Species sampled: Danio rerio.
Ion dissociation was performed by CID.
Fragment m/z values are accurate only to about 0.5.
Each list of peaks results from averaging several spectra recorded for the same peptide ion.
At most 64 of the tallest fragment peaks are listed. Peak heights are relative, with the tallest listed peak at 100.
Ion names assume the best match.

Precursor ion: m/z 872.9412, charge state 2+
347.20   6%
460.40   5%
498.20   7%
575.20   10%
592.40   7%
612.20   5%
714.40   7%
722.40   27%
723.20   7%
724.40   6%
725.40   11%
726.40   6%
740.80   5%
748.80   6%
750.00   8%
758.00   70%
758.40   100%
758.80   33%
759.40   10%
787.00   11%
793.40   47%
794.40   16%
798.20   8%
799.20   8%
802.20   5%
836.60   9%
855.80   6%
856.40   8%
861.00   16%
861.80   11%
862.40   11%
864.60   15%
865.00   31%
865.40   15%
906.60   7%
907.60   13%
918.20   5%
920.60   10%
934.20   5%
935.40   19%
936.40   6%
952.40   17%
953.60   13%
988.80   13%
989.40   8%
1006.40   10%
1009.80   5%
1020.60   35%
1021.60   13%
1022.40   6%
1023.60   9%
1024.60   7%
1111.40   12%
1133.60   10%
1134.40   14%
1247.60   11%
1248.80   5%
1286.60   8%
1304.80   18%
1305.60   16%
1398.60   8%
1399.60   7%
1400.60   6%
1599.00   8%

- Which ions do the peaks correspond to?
  347.20: y3 | 460.40: y4 | 575.20: y5 | 722.40: y6 | 793.40: y7 | 906.60: y8 | 1020.60: y9 | 1133.60: y10 | 1247.60: y11 | 1304.80: y12 | 758.40: y14^2 | 498.20: b5 | 612.20: b6 | 725.40: b7 | 952.40: b9 | 1023.60: b10 | 1398.60: b13 | 1286.60: y12-18 | 935.40: b9-17 | 726.40: b7 iso1 | 794.40: y7 iso1 | 936.40: b9-17 iso1 | 953.60: b9 iso1 | 1021.60: y9 iso1 | 1024.60: b10 iso1 | 1399.60: b13 iso1

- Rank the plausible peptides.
  DDPLGNLNLAFDIAEK
Est. probability: 99%
Could also be: -

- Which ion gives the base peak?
  m/z 758.40 is y14^2: the last 14 residues (PLGNLNLAFDIAEK), charge 2+.

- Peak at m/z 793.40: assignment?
  Ion y7 is the peak at m/z 793.40: the last 7 residues (AFDIAEK), charge 1+.

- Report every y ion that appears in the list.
  y3, y4, y5, y6, y7, y8, y9, y10, y11, y12 and y14.